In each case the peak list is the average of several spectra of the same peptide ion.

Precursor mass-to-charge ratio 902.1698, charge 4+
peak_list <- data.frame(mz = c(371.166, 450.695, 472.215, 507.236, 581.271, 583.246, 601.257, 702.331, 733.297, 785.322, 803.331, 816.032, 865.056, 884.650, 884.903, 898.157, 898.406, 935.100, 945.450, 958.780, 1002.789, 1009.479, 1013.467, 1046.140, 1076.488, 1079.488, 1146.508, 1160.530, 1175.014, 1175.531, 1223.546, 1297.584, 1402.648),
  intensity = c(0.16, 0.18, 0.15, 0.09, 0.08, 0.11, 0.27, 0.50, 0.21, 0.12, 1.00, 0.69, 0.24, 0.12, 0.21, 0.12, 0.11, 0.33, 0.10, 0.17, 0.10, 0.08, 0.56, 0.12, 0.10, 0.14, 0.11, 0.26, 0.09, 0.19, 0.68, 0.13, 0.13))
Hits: {"APMATEMAPLFPGC(+57.02)DYEHWLIVMDKPGGEGASK": "probable"}
Mods: carbamidomethylation on C14 | Formula: C160H241N39O48S4 | Calculated mass: 3604.6499 Da | Backbone bonds with an ion: 12 of 32 | Residues the ladder does not order: A1-A4, P9-L10, C14-V22, D24-K25, P26-K33
Explained peaks:
- b8, 803.33
- y22^3, 816.03
- y22^2, 1223.55
- b10, 1013.47
- y8, 702.33
- y25^3, 935.10
- b6, 601.26
- b11, 1160.53
- y23^3, 865.06
- y21^2 isotope, 1175.53
- y26^3, 958.78
- b4, 371.17
- b5, 472.22
- b8-H2O, 785.32
- b6-H2O, 583.25
- y20^2, 1146.51
- y10, 945.45
- y11, 1076.49
- y21^2, 1175.01

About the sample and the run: Origin (species): Zea mays. The peptide ions were fragmented by CID.